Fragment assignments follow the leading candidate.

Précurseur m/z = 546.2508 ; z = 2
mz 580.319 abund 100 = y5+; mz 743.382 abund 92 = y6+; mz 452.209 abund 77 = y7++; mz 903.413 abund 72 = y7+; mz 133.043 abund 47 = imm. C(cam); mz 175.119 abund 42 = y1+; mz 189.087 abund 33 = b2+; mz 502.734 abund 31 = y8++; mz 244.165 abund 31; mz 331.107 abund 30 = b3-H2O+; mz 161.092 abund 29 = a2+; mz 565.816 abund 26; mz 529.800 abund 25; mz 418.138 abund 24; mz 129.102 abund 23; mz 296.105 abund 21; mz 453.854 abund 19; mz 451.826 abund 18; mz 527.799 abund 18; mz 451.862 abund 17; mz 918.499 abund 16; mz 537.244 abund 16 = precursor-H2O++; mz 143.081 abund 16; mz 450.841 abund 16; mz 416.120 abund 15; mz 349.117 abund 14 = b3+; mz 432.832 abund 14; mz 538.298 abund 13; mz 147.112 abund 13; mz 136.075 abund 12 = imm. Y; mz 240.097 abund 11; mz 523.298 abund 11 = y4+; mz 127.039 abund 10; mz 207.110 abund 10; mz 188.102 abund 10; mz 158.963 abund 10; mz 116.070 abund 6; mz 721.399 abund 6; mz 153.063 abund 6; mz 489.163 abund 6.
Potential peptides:
#1 STC[Carbamidomethyl]YGGYKR - 99%
PTMs: carbamidomethylation on C3; Error: +0.4 ppm; Intensity explained: 60%; Species: Homo sapiens; Order not fixed by the main ion series: G6-K8

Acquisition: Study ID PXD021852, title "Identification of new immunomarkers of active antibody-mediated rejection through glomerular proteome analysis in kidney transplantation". This sample is of Homo sapiens origin. Conditions of this sample: material: laser-microdissected glomeruli from FFPE kidney allograft biopsy. The digesting enzyme was trypsin. Spectra were acquired on Orbitrap Fusion Lumos.